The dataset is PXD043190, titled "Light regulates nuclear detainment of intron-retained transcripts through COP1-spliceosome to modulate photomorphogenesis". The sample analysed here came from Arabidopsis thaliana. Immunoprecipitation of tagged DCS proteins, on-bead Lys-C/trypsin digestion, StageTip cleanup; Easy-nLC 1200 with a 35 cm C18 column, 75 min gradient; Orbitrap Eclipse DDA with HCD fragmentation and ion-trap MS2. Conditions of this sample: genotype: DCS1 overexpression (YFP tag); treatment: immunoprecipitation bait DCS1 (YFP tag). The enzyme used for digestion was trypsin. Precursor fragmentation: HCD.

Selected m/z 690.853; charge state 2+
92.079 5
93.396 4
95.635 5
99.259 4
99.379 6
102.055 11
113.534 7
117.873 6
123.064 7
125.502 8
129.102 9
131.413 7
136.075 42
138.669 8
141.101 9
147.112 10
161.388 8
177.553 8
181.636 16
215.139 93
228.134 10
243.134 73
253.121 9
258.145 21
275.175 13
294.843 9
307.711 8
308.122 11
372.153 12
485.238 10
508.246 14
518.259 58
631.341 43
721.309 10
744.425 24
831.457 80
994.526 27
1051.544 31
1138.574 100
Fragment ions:
102.055,imm E
129.102,y1-H2O
136.075,imm Y
147.112,y1
215.139,a2
228.134,IN internal
243.134,b2
258.145,y2-NH3
275.175,y2
308.122,SGY internal
372.153,NEQ internal
485.238,INEQ internal
518.259,y4
631.341,y5
744.425,y6
831.457,y7
994.526,y8
1051.544,y9
1138.574,y10
Ranking:
#1 LESGYSLINEQK (prob. 99%)
PTMs: none; Chemical formula: C60H97N15O22; Cleavages seen: 9 of 11; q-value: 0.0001; Observed mass: 1379.691 Da; Termini: one end was not made by the enzyme; Residues whose order the peaks leave open: L1-E2, N9-E10